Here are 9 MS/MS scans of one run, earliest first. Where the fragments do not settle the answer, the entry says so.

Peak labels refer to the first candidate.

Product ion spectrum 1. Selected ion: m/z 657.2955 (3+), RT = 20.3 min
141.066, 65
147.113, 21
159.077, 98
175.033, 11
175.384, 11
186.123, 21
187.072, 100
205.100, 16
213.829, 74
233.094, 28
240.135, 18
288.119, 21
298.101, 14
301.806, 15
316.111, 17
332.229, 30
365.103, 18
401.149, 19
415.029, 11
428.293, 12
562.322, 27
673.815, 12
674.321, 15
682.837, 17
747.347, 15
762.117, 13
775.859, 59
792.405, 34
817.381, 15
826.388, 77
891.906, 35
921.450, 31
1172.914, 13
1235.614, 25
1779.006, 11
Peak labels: y1 at 147.113, y3 at 332.229, y5 at 562.322, y7 at 792.405, y8 at 921.450, y11 at 1235.614, y12 2+ at 682.837, y13 2+ at 747.347, y14 2+ at 775.859, y15 2+ at 826.388, y16 2+ at 891.906, b2 at 187.072, y12-H2O 2+ at 673.815, y12-NH3 2+ at 674.321, y15-H2O 2+ at 817.381, b4-H2O at 401.149, a2 at 159.077, int(GK) at 186.123, int(MT-CO) at 205.100, int(MT) at 233.094, int(TGE) at 288.119, int(GEE-H2O) at 298.101, int(GEE) at 316.111
Leading candidate: GEMTGEEGEKETETEGKK selected as M+1 (very high)
Modifications: none
Theoretical neutral mass: 1967.8630 Da
Measured neutral mass: 1968.865 Da (M+1 peak)

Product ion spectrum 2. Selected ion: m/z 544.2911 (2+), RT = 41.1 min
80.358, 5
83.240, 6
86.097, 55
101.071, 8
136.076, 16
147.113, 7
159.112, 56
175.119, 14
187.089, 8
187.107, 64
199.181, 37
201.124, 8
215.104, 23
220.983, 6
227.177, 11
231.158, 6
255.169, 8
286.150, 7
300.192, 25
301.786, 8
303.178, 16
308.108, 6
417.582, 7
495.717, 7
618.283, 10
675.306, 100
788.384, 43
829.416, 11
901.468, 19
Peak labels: y1 at 175.119, y2 at 303.178, y5 at 618.283, y6 at 675.306, y7 at 788.384, y8 at 901.468, b2 at 187.107, b3 at 300.192, y2-NH3 at 286.150, a2 at 159.112, int(LL-CO) at 199.181, int(LL) at 227.177, imm. L/I at 86.097, imm. Q at 101.071
Leading candidate: SVLLGGEEQR (very high)
Modifications: none
Theoretical neutral mass: 1086.5669 Da
Precursor mass error: +0.7 ppm
Measured neutral mass: 1086.568 Da

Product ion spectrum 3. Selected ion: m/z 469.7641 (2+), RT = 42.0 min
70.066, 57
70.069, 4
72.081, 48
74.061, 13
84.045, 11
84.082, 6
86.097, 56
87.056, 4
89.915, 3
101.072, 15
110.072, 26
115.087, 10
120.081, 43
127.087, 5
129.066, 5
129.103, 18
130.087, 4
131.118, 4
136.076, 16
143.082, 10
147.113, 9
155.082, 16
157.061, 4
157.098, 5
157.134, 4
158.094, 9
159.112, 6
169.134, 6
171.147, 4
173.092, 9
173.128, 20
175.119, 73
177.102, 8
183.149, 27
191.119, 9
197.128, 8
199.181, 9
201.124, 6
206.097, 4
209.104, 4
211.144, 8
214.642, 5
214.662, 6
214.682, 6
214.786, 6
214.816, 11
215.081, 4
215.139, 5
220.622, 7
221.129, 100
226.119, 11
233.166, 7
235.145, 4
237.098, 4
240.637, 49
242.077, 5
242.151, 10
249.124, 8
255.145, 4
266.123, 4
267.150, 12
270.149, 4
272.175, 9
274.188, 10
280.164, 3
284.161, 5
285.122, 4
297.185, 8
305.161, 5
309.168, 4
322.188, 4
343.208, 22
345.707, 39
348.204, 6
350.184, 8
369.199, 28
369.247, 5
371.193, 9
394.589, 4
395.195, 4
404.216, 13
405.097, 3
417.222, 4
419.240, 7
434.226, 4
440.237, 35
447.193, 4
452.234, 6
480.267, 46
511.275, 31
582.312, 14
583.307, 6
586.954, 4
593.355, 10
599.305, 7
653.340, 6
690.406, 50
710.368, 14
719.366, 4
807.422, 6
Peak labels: y1 at 175.119, y2 at 272.175, y3 at 343.208, y4 at 480.267, y4 2+ at 240.637, y5 at 593.355, y5 2+ at 297.185, y6 at 690.406, y6 2+ at 345.707, y7 2+ at 419.240, b2 at 249.124, y1-NH3 at 158.094, y2-NH3 at 255.145, a1 at 74.061, a2 at 221.129, int(PL-CO) at 183.149, int(HA) at 209.104, int(PL) at 211.144, int(LHA) at 322.188, int(PLH) at 348.204, imm. P at 70.066, imm. L/I at 86.097, imm. H at 110.072, imm. F at 120.081
Leading candidate: TFPLHAPR (very high)
Modifications: none
Theoretical neutral mass: 937.5134 Da
Precursor mass error: +0.3 ppm
Measured neutral mass: 937.514 Da

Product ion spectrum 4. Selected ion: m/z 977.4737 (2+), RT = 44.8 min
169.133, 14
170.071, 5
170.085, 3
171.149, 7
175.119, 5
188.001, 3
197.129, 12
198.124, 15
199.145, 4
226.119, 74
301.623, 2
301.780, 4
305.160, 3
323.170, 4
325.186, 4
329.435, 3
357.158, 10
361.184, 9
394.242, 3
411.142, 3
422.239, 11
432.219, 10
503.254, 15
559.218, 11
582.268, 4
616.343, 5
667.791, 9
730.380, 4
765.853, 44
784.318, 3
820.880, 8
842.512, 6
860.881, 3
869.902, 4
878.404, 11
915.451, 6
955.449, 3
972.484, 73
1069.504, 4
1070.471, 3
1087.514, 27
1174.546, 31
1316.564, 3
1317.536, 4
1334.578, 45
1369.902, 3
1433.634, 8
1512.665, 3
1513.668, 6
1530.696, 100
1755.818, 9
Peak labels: y1 at 175.119, y3 at 361.184, y4 at 432.219, y5 at 503.254, y6 at 616.343, y7 at 730.380, y10 at 972.484, y11 at 1087.514, y12 at 1174.546, y13 at 1334.578, y13 2+ at 667.791, y14 at 1433.634, y15 at 1530.696, y15 2+ at 765.853, y17 at 1755.818, y17 2+ at 878.404, b2 at 199.145, y10-NH3 at 955.449, y11-H2O at 1069.504, y13-H2O at 1316.564, y13-NH3 at 1317.536, y15-NH3 at 1513.668, y16-H2O 2+ at 820.880, y17-NH3 2+ at 869.902, a2 at 171.149, int(VP-CO) at 169.133, int(VP) at 197.129, int(PQ-CO) at 198.124, int(PQ) at 226.119, int(PQP) at 323.170, int(VPQ) at 325.186, int(PVC(cam)) at 357.158, int(VPQP) at 422.239, int(PVC(cam)SN(deam)) at 559.218, int(PQPVC(cam)) at 582.268
Leading candidate: VVPQPVC(cam)SN(deam)GGQNLAAGER (very high)
Modifications: carbamidomethylation on C7 and deamidation on N9
Theoretical neutral mass: 1952.9374 Da
Precursor mass error: -2.3 ppm
Measured neutral mass: 1952.933 Da

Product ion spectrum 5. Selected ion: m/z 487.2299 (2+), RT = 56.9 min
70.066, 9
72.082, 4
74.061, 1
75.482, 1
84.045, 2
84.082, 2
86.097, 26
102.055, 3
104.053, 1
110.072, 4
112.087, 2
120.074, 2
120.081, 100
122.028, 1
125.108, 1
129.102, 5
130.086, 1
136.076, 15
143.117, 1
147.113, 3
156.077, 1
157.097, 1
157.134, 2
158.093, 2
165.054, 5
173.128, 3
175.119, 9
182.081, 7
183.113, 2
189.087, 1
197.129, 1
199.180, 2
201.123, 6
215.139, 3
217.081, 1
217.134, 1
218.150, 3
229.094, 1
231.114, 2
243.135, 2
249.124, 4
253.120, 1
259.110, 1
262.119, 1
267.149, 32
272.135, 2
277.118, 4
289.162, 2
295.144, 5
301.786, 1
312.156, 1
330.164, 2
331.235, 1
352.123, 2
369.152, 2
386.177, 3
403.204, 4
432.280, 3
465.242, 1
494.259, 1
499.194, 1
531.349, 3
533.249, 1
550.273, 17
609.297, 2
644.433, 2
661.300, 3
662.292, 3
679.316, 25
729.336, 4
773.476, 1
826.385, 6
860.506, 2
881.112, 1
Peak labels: y1 at 175.119, y2 at 289.162, y3 at 403.204, y4 at 550.273, y5 at 679.316, y6 at 826.385, b2 at 295.144, y1-NH3 at 158.093, y2-NH3 at 272.135, y3-NH3 at 386.177, y4-NH3 at 533.249, y5-H2O at 661.300, y5-NH3 at 662.292, a2 at 267.149, int(NN) at 229.094, int(FE-CO) at 249.124, int(FE-H2O) at 259.110, int(FN) at 262.119, int(FE) at 277.118, imm. E-H2O at 84.045, imm. E at 102.055, imm. R-NH3 at 112.087, imm. F at 120.081
Leading candidate: FFEFNNR (very high)
Modifications: none
Theoretical neutral mass: 972.4454 Da
Precursor mass error: -0.1 ppm
Measured neutral mass: 972.445 Da

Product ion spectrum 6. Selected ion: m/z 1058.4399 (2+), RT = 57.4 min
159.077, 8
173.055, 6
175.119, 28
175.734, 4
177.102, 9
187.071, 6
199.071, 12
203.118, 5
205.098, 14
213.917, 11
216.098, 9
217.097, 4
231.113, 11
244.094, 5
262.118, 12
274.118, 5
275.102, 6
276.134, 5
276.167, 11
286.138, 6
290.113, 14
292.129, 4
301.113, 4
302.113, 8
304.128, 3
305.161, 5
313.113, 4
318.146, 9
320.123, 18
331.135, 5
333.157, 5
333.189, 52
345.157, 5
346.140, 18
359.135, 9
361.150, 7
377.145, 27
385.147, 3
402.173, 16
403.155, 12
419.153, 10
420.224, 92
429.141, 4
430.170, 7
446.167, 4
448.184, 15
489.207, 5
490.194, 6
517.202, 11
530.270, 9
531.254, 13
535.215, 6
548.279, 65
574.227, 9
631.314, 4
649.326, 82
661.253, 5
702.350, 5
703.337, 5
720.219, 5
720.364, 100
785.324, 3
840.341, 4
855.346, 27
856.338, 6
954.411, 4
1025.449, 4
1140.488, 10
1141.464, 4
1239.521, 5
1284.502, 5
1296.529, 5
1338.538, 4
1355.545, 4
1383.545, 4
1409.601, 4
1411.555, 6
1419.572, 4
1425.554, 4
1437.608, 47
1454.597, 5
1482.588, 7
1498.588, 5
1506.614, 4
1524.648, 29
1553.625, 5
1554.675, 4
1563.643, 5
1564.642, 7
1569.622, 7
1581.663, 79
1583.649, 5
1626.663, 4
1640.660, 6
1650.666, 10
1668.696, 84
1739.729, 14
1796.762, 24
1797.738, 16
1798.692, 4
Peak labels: no ion series assigned
Leading candidate: not identified
Measured neutral mass: 2114.865 Da

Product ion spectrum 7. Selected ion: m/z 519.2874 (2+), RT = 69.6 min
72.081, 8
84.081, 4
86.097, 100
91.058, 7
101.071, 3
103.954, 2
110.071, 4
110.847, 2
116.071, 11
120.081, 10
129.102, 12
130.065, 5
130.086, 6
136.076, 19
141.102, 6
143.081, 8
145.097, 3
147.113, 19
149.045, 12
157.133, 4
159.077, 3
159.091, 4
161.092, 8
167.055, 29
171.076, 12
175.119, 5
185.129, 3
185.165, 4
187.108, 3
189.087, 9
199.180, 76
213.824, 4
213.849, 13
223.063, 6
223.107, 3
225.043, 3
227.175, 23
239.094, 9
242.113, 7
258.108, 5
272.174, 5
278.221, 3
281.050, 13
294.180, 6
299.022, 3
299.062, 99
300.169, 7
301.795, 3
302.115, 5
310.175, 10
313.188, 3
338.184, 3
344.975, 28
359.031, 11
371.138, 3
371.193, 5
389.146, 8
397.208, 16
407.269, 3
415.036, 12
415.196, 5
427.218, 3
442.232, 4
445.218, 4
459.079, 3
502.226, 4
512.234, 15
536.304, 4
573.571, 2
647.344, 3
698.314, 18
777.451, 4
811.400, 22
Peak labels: y1 at 185.129, y3 at 397.208, y4 at 512.234, y5 at 698.314, y6 at 811.400, b2 at 227.175, a2 at 199.180, int(LWD) at 415.196, imm. L/I at 86.097, imm. W at 159.091
Leading candidate: LILWDPDR(+10) (moderate)
Measured neutral mass: 1036.560 Da

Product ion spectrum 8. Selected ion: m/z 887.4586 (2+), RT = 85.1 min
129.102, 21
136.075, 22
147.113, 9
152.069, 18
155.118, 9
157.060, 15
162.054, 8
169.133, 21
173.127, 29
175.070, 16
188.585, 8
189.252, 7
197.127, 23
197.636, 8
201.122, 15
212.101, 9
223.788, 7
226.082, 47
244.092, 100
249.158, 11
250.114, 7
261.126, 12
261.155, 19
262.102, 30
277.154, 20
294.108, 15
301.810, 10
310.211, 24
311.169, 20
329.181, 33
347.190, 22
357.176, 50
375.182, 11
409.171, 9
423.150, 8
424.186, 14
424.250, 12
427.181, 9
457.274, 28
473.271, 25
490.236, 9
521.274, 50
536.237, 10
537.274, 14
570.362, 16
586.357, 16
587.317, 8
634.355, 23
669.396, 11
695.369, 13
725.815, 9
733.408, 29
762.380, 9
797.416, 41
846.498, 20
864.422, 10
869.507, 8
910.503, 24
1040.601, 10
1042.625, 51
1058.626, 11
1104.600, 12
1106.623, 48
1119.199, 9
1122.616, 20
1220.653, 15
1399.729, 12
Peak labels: no ion series assigned
Leading candidate: no peptide assigned
Measured neutral mass: 1772.903 Da

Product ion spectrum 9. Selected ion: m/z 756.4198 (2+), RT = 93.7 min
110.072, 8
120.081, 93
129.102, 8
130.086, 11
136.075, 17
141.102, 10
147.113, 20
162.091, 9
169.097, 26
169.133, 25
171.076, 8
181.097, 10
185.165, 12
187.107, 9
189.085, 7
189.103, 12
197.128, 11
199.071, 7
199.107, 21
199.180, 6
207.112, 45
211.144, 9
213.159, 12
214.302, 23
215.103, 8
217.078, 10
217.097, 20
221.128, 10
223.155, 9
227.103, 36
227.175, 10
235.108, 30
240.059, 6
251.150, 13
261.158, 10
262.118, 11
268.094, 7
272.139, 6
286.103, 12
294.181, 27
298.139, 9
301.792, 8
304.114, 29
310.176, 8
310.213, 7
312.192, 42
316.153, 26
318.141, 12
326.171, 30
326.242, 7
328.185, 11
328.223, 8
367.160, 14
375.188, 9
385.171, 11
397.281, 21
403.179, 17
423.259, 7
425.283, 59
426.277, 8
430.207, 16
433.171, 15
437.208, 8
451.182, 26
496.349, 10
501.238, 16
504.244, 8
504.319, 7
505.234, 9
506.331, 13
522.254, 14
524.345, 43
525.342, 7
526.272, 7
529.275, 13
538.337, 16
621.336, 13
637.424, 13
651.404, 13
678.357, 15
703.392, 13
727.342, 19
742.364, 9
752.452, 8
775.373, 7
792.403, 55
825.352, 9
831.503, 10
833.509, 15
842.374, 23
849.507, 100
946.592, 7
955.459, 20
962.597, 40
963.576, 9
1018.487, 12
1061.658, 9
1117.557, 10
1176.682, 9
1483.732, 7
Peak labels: no ion series assigned
Leading candidate: unknown
Measured neutral mass: 1510.825 Da

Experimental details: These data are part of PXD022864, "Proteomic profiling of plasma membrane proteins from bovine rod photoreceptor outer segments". The study covers Bos taurus and Mus musculus. Conditions of this sample: material: retina serial section; section number: 2. Digestion enzyme: trypsin. MS instrument: Q Exactive HF | fragmentation: HCD.